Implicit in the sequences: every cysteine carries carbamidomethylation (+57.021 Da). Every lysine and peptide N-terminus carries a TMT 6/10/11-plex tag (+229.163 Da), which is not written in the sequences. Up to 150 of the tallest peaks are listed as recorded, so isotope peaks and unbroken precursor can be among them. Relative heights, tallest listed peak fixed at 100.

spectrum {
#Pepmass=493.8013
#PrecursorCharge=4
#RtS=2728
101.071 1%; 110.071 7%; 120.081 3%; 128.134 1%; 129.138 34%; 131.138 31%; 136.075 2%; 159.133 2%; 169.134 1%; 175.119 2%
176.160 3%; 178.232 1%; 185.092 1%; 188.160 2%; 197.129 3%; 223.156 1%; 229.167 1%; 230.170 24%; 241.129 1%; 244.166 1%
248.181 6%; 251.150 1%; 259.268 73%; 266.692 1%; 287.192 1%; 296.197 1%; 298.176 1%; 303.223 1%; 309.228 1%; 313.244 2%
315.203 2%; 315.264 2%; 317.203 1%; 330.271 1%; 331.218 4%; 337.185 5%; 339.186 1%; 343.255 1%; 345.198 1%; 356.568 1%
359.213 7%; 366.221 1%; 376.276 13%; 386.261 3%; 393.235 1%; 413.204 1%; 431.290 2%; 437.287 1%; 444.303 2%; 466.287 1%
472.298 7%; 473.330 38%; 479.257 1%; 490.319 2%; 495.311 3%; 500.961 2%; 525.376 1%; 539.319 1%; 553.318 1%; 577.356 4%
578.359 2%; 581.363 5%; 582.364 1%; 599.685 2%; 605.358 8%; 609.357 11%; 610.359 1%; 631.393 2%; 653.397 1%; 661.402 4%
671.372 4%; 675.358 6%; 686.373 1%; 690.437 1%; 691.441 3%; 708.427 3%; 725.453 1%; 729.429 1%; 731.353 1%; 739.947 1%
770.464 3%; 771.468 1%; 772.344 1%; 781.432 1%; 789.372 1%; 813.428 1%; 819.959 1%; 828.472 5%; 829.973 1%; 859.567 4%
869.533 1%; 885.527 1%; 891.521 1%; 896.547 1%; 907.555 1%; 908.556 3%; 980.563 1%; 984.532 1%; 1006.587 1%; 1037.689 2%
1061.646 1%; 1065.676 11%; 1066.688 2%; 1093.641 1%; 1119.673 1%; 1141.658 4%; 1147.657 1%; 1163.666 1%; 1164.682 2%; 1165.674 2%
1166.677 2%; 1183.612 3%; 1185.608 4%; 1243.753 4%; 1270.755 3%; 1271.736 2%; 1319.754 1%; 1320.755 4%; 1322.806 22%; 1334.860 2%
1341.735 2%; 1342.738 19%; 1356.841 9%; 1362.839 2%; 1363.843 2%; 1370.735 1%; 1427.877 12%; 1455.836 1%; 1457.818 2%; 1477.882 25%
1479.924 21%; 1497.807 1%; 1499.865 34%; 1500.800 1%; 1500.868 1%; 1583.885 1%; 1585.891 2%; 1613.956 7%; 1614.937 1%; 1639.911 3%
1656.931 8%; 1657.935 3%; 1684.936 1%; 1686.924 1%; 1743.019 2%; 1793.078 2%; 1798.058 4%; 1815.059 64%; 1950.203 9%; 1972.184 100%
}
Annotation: 376.276 y1+ +K, 473.330 y2+ +P, 1363.843 y8+, 359.213 b1+ +E, 472.298 b2+ +L, 609.357 b3+ +H, 708.427 b4+ +V, 1065.676 b5+ +K, 1362.839 b8+ +PSI, 1499.865 b9+ +D[Cation:Na], 331.218 a1+, 444.303 a2+, 581.363 a3+, 1037.689 a5+, 1334.860 a8+, 1972.184 precursor+, 298.176 int PSI, 110.071 imm H, 230.170 whole tag, 128.134 reporter ion, 129.138 reporter ion, 131.138 reporter ion, 582.364 a3+ 13C, 610.359 b3+ 13C, 1066.688 b5+ 13C, 1500.868 b9+ 13C
Candidate: ELHVKPSIDPK with a sodium ion in place of a proton (+21.982 Da); the site is not settled [fairly confident]
Taxon: Bacillus subtilis
Neutral mass: 1971.176 Da

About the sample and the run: This one is from Bacillus subtilis PY79. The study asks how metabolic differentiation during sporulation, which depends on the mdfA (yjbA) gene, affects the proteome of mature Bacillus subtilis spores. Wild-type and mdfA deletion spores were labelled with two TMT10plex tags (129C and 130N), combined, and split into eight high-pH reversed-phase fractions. Sample details: strain: PY79; material: mature spores; extract: high pH reversed-phase peptide fraction; fraction: 5. Protease for the digest: trypsin. Measurements were performed with Orbitrap Fusion as the instrument.